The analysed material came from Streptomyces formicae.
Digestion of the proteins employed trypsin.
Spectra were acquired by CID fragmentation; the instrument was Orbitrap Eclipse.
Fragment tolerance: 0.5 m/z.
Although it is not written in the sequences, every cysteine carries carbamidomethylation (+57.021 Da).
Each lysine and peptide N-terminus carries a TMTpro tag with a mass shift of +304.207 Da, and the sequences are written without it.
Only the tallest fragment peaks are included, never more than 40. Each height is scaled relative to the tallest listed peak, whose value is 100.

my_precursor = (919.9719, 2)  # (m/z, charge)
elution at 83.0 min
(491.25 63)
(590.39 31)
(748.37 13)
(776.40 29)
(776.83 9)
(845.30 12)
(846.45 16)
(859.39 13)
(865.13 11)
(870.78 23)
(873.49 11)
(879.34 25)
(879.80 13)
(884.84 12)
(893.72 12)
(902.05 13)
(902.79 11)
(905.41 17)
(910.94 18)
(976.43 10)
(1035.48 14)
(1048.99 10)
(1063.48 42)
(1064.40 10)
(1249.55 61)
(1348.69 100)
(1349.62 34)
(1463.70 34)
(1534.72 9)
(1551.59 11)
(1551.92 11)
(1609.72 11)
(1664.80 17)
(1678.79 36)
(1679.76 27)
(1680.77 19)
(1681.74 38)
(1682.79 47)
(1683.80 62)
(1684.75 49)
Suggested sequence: ADVWSATSWNELR (very high, 99%)
Mods: only the fixed ones | Elemental formula: C76[13C]7H124N20[15N]2O25 | Calculated monoisotopic mass: 1837.9284 Da | Error: +0.5 ppm | Intensity explained: 54% | Cleavages seen: 9 of 12 | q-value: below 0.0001
Interpreted peaks:
1348.69  y11
491.25  b2
1249.55  y10
1063.48  y9
1349.62  y11 iso1
1463.70  y12
590.39  b3
776.40  b4
910.94  p-H2O++
905.41  y7
1664.80  b12
846.45  b5-NH3
1035.48  b7
748.37  a4
845.30  b5-H2O
1551.59  b11
976.43  y8
1064.40  y9 iso1
1534.72  b11-NH3